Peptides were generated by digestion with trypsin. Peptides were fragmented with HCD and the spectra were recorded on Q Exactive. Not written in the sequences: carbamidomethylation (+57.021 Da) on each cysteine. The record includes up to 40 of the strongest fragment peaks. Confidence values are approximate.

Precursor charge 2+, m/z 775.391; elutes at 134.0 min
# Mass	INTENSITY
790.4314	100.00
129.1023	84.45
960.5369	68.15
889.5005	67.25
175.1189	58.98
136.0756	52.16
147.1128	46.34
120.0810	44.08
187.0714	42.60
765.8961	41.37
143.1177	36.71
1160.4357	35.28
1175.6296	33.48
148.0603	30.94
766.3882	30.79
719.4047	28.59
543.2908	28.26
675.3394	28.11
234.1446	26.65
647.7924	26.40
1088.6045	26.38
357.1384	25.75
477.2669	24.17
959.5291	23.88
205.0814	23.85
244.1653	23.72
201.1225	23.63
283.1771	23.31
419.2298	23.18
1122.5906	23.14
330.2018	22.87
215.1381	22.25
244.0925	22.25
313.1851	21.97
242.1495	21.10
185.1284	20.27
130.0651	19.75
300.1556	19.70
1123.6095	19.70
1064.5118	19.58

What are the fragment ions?
mz,ion
147.1128,y1
234.1446,y2
477.2669,y5
790.4314,y8
889.5005,y9
960.5369,y10
1088.6045,y11
1175.6296,y12
187.0714,b2
129.1023,y1-H2O
357.1384,b4-H2O
766.3882,p-H2O^2+
242.1495,internal AVA
300.1556,internal VAE

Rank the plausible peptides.
1. ADSTSQAVAELSGVSK - very strong, 99%

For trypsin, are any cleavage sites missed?
No site was missed.

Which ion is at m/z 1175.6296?
m/z 1175.6296 is identified as y12, representing the last 12 residues (SQAVAELSGVSK), charge 1+.

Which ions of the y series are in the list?
y1, y2, y5, y8, y9, y10, y11 and y12.

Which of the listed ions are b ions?
b2.